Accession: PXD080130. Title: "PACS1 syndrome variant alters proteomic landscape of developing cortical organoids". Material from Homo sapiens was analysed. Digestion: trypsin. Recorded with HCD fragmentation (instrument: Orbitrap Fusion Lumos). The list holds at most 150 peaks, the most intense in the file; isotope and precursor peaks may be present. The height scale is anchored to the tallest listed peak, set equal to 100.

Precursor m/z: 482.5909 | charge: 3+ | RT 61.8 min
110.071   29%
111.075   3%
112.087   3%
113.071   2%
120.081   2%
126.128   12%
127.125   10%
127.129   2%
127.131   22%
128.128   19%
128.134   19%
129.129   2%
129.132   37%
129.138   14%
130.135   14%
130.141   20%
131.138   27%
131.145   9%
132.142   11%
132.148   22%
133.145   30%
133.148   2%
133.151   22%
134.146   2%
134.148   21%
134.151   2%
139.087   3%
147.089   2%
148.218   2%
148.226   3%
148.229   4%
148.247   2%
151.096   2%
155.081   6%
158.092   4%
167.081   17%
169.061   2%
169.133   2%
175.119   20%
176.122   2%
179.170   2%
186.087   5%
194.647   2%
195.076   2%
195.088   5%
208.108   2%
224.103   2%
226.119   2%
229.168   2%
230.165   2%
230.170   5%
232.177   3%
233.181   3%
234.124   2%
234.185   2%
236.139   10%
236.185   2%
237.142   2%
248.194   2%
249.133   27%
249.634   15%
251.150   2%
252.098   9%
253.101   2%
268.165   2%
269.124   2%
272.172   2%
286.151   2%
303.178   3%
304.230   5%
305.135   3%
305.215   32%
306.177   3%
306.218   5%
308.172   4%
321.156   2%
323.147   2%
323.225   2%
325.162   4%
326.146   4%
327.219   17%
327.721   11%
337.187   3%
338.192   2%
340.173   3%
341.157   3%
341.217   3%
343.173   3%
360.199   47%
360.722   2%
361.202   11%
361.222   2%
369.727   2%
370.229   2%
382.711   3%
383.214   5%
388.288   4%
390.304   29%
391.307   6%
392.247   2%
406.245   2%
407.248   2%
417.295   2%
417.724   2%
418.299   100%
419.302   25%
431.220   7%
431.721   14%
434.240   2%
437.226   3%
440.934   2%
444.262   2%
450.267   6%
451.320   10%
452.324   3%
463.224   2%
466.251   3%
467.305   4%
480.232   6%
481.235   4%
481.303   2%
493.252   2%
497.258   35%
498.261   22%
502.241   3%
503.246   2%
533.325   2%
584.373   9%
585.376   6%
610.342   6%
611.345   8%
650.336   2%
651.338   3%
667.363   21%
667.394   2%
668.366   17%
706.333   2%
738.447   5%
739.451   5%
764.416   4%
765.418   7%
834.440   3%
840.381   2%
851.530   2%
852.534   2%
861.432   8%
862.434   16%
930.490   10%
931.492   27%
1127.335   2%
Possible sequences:
#1 (tmtpro)-LPS(ph)PGLHGQR, 0.99
Modifications: a TMTpro tag on the N-terminus and phosphorylation on S3
Elemental formula: C54[13C]7H102N17[15N]2O19P
Precursor mass error: -0.3 ppm
Explained intensity: 74%
Bonds covered: 8 of 9
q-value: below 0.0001
Organism: Homo sapiens
Measured neutral mass: 1444.751 Da
Order not fixed by the main ion series: P2-S3
Ion assignments: 110.07 = imm H, 111.08 = imm H 13C, 112.09 = imm R-NH3, 126.13 = tag reporter, 127.13 = tag reporter, 127.13 = tag reporter, 127.13 = tag reporter, 128.13 = tag reporter, 128.13 = tag reporter, 129.13 = tag reporter, 129.13 = tag reporter, 129.14 = tag reporter, 130.14 = tag reporter, 130.14 = tag reporter, 131.14 = tag reporter, 131.15 = tag reporter, 132.14 = tag reporter, 132.15 = tag reporter, 133.15 = tag reporter, 133.15 = tag reporter, 133.15 = tag reporter, 134.15 = tag reporter, 134.15 = tag reporter, 134.15 = tag reporter, 155.08 = PG internal, 158.09 = y1-NH3+, 175.12 = y1+, 176.12 = y1+ 13C, 186.09 = GQ internal, 195.09 = HG internal, 249.13 = y4++, 249.63 = y4++ 13C, 251.15 = LH internal, 268.17 = PGL internal, 286.15 = y2-NH3+, 303.18 = y2+, 305.22 = tag ion, 306.22 = tag ion 13C, 308.17 = GLH internal, 323.15 = HGQ internal, 343.17 = y3-NH3+, 360.20 = y3+, 361.20 = y3+ 13C, 382.71 = y7++, 390.30 = a1+, 391.31 = a1+ 13C, 418.30 = b1+, 419.30 = b1+ 13C, 480.23 = y4-NH3+, 481.24 = y4-NH3+ 13C, 497.26 = y4+, 498.26 = y4+ 13C, 584.37 = b3-H3PO4+, 585.38 = b3-H3PO4+ 13C, 610.34 = y5+, 650.34 = y6-NH3+, 667.36 = y6+, 668.37 = y6+ 13C, 738.45 = b5-H3PO4+, 764.42 = y7+, 851.53 = b6-H3PO4+, 852.53 = b6-H3PO4+ 13C, 930.49 = y9-H3PO4+, 931.49 = b6-H2O+